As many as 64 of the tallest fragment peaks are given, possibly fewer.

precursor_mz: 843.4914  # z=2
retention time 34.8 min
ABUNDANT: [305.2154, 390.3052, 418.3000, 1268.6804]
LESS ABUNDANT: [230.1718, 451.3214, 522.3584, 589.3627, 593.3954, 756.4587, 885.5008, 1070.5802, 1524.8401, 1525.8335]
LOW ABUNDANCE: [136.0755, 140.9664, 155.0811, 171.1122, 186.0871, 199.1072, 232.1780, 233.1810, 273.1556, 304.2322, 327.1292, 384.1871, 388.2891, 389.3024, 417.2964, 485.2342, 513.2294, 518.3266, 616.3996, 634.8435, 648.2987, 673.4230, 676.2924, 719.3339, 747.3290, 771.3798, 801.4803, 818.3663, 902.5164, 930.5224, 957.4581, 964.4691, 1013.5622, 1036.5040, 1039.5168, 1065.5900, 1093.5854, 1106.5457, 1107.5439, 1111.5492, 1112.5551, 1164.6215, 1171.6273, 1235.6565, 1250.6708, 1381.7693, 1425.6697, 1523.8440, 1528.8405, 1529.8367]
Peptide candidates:
* (tmtpro)-IPTGQEYAAK(tmtpro) (0.99)
Modified residues: a TMTpro tag on the N-terminus and a TMTpro tag on K10
Formula: C64[13C]14H126N14[15N]4O22
Precursor error: +2.2 ppm
Bond coverage: 9 of 9
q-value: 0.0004
Source protein: Calcium/calmodulin-dependent protein kinase type II subunit delta (CAMK2D, Q13557)
Location: 34-43
Protein's organism: Homo sapiens
Measured neutral mass: 1684.968 Da
Marked peaks: [(136.0755, "Y immonium"), (171.1122, "int. PT-28"), (186.0871, "int. GQ"), (199.1072, "int. PT"), (305.2154, "tag ion"), (384.1871, "int. PTGQ"), (390.3052, "a1"), (418.3000, "b1"), (451.3214, "y1"), (513.2294, "int. PTGQE"), (522.3584, "y2"), (593.3954, "y3"), (616.3996, "b3"), (634.8435, "y9^2+"), (673.4230, "b4"), (676.2924, "int. PTGQEY"), (756.4587, "y4"), (801.4803, "b5"), (885.5008, "y5"), (930.5224, "b6"), (1013.5622, "y6"), (1065.5900, "a7"), (1070.5802, "y7"), (1093.5854, "b7"), (1164.6215, "b8"), (1171.6273, "y8"), (1235.6565, "b9"), (1250.6708, "y9-18"), (1268.6804, "y9")]

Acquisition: The origin of the sample is Homo sapiens. Proteolysis: trypsin. Frag. method: HCD.